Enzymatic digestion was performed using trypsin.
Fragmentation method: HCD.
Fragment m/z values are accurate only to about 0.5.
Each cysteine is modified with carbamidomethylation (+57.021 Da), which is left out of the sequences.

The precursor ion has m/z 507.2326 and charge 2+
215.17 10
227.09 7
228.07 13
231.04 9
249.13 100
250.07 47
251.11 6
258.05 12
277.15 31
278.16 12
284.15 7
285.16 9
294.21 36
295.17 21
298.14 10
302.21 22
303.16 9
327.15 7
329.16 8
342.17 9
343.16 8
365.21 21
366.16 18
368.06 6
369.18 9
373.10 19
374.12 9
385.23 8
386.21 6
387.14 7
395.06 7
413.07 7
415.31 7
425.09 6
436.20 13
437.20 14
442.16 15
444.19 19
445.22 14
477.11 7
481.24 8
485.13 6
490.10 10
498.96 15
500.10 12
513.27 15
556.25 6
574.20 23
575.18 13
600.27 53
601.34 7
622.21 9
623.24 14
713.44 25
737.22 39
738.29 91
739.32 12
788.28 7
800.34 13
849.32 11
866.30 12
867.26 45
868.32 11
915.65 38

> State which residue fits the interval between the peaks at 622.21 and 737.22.
The residue mass of aspartate (D) is 115.03, which matches the gap of 115.01.

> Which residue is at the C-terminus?
Lysine, K.

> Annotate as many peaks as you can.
{"294.21": "y2 +FK", "365.21": "y3 +A", "436.20": "y4 +A", "622.21": "y6 +DA", "737.22": "y7 +D", "369.18": "y7^2+", "866.30": "y8 +E", "277.15": "b2 +FE", "867.26": "b8", "249.13": "a2", "849.32": "b8-H2O or y8-NH3", "868.32": "b8 isotope"}

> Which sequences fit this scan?
FEDDAAAFK
Reliability: 99%

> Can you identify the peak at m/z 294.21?
m/z 294.21 represents y2, namely the last 2 residues (FK), charge 1+.

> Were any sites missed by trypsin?
Zero missed sites.